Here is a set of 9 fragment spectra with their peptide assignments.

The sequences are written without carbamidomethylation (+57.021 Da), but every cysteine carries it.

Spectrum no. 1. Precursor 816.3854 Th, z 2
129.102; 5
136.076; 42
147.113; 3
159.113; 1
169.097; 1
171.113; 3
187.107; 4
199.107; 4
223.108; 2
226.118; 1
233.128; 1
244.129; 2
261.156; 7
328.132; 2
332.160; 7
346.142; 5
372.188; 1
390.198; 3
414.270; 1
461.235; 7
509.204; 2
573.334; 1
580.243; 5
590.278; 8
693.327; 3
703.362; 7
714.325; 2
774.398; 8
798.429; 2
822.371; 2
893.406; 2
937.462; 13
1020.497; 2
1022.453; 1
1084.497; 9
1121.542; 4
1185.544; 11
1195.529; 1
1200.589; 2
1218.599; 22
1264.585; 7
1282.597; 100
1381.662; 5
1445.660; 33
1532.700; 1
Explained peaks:
  147.113 y1
  261.156 y2
  390.198 y3
  461.235 y4
  590.278 y5
  703.362 y6
  774.398 y7
  937.462 y8
  1084.497 y9
  1185.544 y10
  1282.597 y11
  1445.660 y12
  1532.700 y13
  187.107 b2
  129.102 y1-H2O
  244.129 y2-NH3
  372.188 y3-H2O
  1020.497 y9-CH4SO
  1121.542 y10-CH4SO
  1218.599 y11-CH4SO
  1264.585 y11-H2O
  1381.662 y12-CH4SO
  714.325 y12-H2O^2
  169.097 b2-H2O
  332.160 b3-H2O
  159.113 a2
  171.113 internal PT-CO
  199.107 internal PT
  328.132 internal PTM[+15.9949]-H2O
  346.142 internal PTM[+15.9949]
  509.204 internal YPTM[+15.9949]
  580.243 internal PTM[+15.9949]YA
  693.327 internal PTM[+15.9949]YAI
  136.076 imm Y
Leading candidate: VSYPTM[+15.9949]YAIEAENK
Probability correct: 0.99
Could also be: none found
Calculated monoisotopic mass: 1630.7549 Da
Mass error: +0.8 ppm
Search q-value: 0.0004
Residues the ladder does not order: none

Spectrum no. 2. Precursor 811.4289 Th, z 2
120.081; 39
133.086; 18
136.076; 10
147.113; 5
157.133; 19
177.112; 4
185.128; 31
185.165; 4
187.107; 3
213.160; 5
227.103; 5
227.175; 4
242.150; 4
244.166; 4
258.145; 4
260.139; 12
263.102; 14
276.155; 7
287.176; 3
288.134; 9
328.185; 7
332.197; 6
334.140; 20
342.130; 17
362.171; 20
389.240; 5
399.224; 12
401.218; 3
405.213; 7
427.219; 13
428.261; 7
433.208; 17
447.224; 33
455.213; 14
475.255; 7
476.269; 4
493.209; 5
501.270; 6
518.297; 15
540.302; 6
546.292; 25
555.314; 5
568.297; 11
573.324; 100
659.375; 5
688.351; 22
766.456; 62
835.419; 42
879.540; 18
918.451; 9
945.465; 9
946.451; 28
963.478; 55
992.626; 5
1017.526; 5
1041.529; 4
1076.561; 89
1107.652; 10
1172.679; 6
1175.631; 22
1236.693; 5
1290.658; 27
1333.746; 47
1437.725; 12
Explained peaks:
  147.113 y1
  276.155 y2
  389.240 y3
  476.269 y4
  573.324 y5
  688.351 y6
  835.419 y7
  963.478 y8
  1076.561 y9
  1175.631 y10
  1290.658 y11
  1437.725 y12
  185.128 b2
  332.197 b3
  447.224 b4
  546.292 b5
  659.375 b6
  258.145 y2-H2O
  555.314 y5-H2O
  945.465 y8-H2O
  946.451 y8-NH3
  157.133 a2
  518.297 a5
  185.165 internal VI-CO
  213.160 internal VI
  242.150 internal IQ
  263.102 internal FD
  328.185 internal DVI
  334.140 internal AFD
  362.171 internal FDV
  427.219 internal PSLE
  433.208 internal AFDV
  475.255 internal FDVI
  120.081 imm F
Leading candidate: LAFDVIQFDPSLEK
Probability correct: 0.99
Could also be: none found
Calculated monoisotopic mass: 1620.8399 Da
Mass error: +2.0 ppm
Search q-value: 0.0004
Residues the ladder does not order: L1-A2

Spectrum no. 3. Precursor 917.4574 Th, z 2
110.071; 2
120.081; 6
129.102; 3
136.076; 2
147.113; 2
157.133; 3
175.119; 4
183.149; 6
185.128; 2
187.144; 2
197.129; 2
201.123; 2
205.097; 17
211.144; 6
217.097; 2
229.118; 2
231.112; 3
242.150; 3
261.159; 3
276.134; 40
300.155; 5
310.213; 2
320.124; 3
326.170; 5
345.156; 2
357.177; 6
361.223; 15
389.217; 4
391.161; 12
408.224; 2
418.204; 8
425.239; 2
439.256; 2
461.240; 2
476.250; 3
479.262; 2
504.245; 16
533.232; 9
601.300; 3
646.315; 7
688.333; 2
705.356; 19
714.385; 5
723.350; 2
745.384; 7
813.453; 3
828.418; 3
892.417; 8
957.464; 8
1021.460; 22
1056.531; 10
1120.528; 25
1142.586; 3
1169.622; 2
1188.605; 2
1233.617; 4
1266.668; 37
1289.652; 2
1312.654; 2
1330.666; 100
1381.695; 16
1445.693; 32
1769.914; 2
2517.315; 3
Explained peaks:
  175.119 y1
  418.204 y3
  533.232 y4
  646.315 y5
  745.384 y6
  892.417 y7
  1021.460 y8
  1120.528 y9
  1233.617 y10
  1330.666 y11
  1445.693 y12
  723.350 y12^2
  205.097 b2
  276.134 b3
  389.217 b4
  504.245 b5
  601.300 b6
  714.385 b7
  813.453 b8
  1188.605 b11
  828.418 y7-CH4SO
  957.464 y8-CH4SO
  1056.531 y9-CH4SO
  1169.622 y10-CH4SO
  1266.668 y11-CH4SO
  1312.654 y11-H2O
  1381.695 y12-CH4SO
  361.223 a4
  476.250 a5
  157.133 internal AI-CO
  183.149 internal PI-CO
  185.128 internal AI
  201.123 internal ID-CO
  211.144 internal PI
  229.118 internal ID
  242.150 internal GAI
  300.155 internal AID
  310.213 internal PIV
  326.170 internal IDP
  357.177 internal GAID
  425.239 internal DPIV
  439.256 internal IDPI
  120.081 imm F
Leading candidate: FGAIDPIVEM[+15.9949]VIDNER
Probability correct: 0.99
Could also be: none found
Calculated monoisotopic mass: 1832.8979 Da
Mass error: +1.3 ppm
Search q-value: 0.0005
Residues the ladder does not order: F1-G2, N14-E15

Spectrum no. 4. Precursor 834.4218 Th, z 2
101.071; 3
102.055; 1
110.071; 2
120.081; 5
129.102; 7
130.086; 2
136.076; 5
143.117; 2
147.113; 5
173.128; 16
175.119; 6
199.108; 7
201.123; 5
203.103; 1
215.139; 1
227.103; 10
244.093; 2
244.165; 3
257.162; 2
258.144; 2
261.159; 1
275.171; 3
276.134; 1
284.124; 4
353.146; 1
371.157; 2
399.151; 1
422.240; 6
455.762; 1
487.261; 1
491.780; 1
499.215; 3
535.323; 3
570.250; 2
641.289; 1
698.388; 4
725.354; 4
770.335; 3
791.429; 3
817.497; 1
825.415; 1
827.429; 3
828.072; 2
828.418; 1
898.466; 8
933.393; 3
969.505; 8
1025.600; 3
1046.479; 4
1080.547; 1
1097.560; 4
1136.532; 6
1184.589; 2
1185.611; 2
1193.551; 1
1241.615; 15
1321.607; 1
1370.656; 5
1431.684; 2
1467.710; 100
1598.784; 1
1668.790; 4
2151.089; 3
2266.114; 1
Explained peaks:
  147.113 y1
  275.171 y2
  422.240 y3
  535.323 y4
  698.388 y5
  827.429 y6
  898.466 y7
  969.505 y8
  1097.560 y9
  1184.589 y10
  1241.615 y11
  1370.656 y12
  1467.710 y13
  201.123 b2
  129.102 y1-H2O
  130.086 y1-NH3
  257.162 y2-H2O
  258.144 y2-NH3
  725.354 y13-H2O^2
  173.128 a2
  825.415 prec-H2O^2
  199.108 internal PE-CO
  227.103 internal PE
  261.159 internal LF
  276.134 internal FQ
  284.124 internal PEG
  371.157 internal PEGS
  499.215 internal PEGSQ
  570.250 internal PEGSQA
  101.071 imm Q
  102.055 imm E
  120.081 imm F
  136.076 imm Y
Leading candidate: TVPEGSQAAEYLFQK
Probability correct: 0.90
Could also be: none found
Calculated monoisotopic mass: 1666.8203 Da
Mass error: +5.3 ppm
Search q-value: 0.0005
Residues the ladder does not order: T1-V2

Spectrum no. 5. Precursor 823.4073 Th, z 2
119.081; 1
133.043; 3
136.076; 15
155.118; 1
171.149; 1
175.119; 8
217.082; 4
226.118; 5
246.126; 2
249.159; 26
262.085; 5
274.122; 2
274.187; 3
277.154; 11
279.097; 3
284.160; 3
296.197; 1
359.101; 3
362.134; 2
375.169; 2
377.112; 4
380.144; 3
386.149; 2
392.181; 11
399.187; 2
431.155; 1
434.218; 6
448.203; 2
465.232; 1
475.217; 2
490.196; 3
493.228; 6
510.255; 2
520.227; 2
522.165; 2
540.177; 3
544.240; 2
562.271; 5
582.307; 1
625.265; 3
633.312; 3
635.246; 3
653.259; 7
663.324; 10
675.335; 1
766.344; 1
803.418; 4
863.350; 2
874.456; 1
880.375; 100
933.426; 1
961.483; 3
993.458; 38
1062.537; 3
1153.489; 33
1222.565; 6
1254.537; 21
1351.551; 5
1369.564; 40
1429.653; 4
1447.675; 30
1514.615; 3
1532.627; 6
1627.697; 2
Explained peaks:
  175.119 y1
  520.227 y4
  633.312 y5
  803.418 y7
  874.456 y8
  961.483 y9
  1062.537 y10
  1222.565 y11
  1447.675 y13
  296.197 b3
  1429.653 y13-H2O
  171.149 a2
  133.043 imm C(cam)
Leading candidate: VVPQCTSAGIIACNR
Probability correct: 0.90
Could also be: none found
Calculated monoisotopic mass: 1644.8076 Da
Mass error: -4.6 ppm
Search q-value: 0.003
Residues the ladder does not order: G9-I10, A12-N14

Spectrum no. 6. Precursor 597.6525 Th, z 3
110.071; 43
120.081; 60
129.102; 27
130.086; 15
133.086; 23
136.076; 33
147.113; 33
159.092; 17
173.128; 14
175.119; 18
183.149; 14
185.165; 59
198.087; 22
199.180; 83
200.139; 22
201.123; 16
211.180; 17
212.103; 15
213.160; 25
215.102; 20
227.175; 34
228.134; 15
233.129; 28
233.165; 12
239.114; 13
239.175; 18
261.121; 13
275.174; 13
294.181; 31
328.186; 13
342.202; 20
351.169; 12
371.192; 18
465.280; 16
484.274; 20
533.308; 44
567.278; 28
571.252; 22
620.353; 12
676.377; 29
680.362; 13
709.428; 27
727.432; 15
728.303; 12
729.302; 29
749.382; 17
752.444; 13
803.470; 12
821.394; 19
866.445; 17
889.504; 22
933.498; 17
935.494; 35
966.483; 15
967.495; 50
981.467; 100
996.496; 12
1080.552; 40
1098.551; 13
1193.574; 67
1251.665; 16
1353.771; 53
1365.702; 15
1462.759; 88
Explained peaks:
  147.113 y1
  294.181 y2
  749.382 y6
  228.134 b2
  129.102 y1-H2O
  130.086 y1-NH3
  200.139 a2
  120.081 imm F
Leading candidate: NLVVFNLQNPQTEFK
Probability correct: 0.90
Could also be: none found
Calculated monoisotopic mass: 1789.9363 Da
Mass error: -0.3 ppm
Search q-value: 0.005
Residues the ladder does not order: N1-L2, V3-N9, P10-E13

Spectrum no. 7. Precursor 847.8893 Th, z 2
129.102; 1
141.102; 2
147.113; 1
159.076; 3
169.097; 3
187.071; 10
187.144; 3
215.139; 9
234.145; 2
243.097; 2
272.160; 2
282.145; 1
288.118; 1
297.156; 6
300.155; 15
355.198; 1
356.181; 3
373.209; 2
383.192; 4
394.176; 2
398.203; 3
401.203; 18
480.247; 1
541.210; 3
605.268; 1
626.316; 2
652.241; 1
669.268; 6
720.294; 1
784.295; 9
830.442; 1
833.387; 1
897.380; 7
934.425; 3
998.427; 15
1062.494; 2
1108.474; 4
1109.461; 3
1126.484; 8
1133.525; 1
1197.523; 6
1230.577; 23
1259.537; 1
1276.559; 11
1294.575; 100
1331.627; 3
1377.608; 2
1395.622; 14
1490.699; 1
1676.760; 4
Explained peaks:
  147.113 y1
  234.145 y2
  394.176 y3
  541.210 y4
  669.268 y5
  784.295 y6
  897.380 y7
  998.427 y8
  1126.484 y9
  1197.523 y10
  1294.575 y11
  1395.622 y12
  187.071 b2
  300.155 b3
  401.203 b4
  129.102 y1-H2O
  605.268 y5-CH4SO
  652.241 y5-NH3
  720.294 y6-CH4SO
  833.387 y7-CH4SO
  934.425 y8-CH4SO
  1062.494 y9-CH4SO
  1108.474 y9-H2O
  1109.461 y9-NH3
  1133.525 y10-CH4SO
  1230.577 y11-CH4SO
  1276.559 y11-H2O
  1331.627 y12-CH4SO
  1377.608 y12-H2O
  1490.699 y13-H2O
  282.145 b3-H2O
  383.192 b4-H2O
  480.247 b5-H2O
  159.076 a2
  272.160 a3
  373.209 a4
  141.102 internal PA-CO
  169.097 internal PA
  187.144 internal LT-CO
  215.139 internal LT
  297.156 internal PAQ
  398.203 internal TPAQ
  626.316 internal PAQTLD
Leading candidate: GELTPAQTLDQM[+15.9949]CSK
Probability correct: 0.99
Could also be: none found
Calculated monoisotopic mass: 1693.7651 Da
Mass error: -0.6 ppm
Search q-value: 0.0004
Residues the ladder does not order: G1-E2

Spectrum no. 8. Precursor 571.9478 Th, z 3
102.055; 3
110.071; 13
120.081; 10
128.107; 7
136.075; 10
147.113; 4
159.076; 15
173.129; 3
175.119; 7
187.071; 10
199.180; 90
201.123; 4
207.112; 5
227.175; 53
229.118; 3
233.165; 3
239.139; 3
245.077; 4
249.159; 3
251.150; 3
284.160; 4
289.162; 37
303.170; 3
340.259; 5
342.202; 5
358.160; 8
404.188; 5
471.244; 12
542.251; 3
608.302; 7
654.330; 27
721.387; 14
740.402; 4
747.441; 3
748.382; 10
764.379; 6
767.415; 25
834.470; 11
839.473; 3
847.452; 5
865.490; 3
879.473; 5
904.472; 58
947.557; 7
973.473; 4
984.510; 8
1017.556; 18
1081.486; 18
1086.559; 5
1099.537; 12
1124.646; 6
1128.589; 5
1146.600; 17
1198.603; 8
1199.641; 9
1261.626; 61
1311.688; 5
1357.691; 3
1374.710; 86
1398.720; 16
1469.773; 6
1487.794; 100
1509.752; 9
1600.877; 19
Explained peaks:
  175.119 y1
  748.382 y6
  847.452 y7
  984.510 y8
  1099.537 y9
  1198.603 y10
  1311.688 y11
  1398.720 y12
  764.379 y13^2
  187.071 b2
  1509.752 y13-H2O
  159.076 a2
  102.055 imm E
  110.071 imm H
Leading candidate: DAESLVDHVTEELTR
Probability correct: 0.90
Could also be: none found
Calculated monoisotopic mass: 1712.8217 Da
Mass error: -0.1 ppm
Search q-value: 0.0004
Residues the ladder does not order: D1-A2, T10-T14

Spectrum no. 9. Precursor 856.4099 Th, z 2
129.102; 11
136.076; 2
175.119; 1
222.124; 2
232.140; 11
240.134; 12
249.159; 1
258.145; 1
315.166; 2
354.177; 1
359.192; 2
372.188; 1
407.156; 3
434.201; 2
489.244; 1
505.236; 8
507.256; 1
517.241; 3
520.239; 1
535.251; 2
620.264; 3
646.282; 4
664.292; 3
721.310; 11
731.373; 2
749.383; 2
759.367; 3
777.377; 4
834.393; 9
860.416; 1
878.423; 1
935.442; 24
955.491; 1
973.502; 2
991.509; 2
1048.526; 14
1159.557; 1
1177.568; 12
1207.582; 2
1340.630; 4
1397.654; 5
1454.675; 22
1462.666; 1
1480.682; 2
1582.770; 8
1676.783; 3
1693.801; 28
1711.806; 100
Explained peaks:
  175.119 y1
  232.140 y2
  434.201 y4
  505.236 y5
  620.264 y6
  721.310 y7
  834.393 y8
  935.442 y9
  1048.526 y10
  1177.568 y11
  1340.630 y12
  1397.654 y13
  1454.675 y14
  1582.770 y15
  258.145 b2
  315.166 b3
  372.188 b4
  535.251 b5
  664.292 b6
  777.377 b7
  878.423 b8
  991.509 b9
  1207.582 b11
  1480.682 b14
  1159.557 y11-H2O
  240.134 b2-H2O
  354.177 b4-H2O
  517.241 b5-H2O
  646.282 b6-H2O
  759.367 b7-H2O
  860.416 b8-H2O
  973.502 b9-H2O
  1462.666 b14-H2O
  507.256 a5
  749.383 a7
  1711.806 prec
  407.156 internal GGYE
  136.076 imm Y
Leading candidate: EKGGYEITITDASDGR
Probability correct: 0.99
Could also be: none found
Calculated monoisotopic mass: 1710.8061 Da
Mass error: -0.5 ppm
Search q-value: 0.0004
Residues the ladder does not order: S13-D14

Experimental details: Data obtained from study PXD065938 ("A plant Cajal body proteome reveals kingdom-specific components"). Taxonomy: Nicotiana benthamiana. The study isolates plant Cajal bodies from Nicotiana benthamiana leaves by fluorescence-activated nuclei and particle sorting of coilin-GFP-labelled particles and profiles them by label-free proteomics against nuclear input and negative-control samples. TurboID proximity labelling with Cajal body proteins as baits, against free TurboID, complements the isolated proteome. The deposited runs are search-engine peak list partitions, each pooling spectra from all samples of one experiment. Digestion: trypsin. Multiply charged fragments may be listed at their singly charged m/z, since the data were charge-deconvoluted.